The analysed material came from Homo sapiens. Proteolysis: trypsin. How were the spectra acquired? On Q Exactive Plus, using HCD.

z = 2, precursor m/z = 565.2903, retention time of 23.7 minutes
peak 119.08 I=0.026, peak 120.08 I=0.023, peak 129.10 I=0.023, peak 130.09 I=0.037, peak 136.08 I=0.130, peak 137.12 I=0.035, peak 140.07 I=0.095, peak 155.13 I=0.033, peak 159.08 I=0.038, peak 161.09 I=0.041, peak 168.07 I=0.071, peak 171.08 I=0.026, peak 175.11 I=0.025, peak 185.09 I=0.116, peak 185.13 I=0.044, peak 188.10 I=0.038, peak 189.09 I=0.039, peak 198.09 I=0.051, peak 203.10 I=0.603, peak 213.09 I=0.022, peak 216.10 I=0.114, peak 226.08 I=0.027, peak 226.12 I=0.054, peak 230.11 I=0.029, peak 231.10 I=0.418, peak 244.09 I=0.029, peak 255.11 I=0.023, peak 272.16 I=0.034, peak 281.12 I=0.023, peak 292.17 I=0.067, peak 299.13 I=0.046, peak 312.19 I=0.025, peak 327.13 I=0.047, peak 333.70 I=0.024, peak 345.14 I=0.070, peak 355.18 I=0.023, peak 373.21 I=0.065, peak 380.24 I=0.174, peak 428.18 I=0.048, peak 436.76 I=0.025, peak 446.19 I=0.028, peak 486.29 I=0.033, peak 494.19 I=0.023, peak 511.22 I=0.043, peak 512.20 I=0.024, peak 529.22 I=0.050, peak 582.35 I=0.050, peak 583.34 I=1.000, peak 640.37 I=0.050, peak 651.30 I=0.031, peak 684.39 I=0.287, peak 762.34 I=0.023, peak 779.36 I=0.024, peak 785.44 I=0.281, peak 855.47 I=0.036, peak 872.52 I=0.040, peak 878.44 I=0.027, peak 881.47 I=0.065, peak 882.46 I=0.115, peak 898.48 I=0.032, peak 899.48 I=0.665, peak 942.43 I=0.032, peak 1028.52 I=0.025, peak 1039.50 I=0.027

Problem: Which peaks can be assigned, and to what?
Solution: 185.13 y1 | 272.16 y2 | 373.21 y3 | 486.29 y4 | 583.34 y5 | 292.17 y5^2 | 684.39 y6 | 785.44 y7 | 899.48 y8 | 1028.52 y9 | 231.10 b2 | 345.14 b3 | 446.19 b4 | 333.70 y6-18^2 | 881.47 y8-18 | 882.46 y8-17 | 213.09 b2-18 | 327.13 b3-18 | 428.18 b4-18 | 529.22 b5-18 | 203.10 a2 | 161.09 internal TS-28 | 171.08 internal TS-18 | 188.10 internal NT-28 | 189.09 internal TS | 198.09 internal NT-18 | 216.10 internal NT | 226.08 internal EN-18 | 244.09 internal EN | 312.19 internal TPI

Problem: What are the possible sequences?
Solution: TENTTPITSR(+10) - very high

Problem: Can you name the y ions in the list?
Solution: y1, y2, y3, y4, y5, y6, y7, y8 and y9.

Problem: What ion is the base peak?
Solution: m/z 583.34, ion y5, the last 5 residues (PITSR), charge 1+.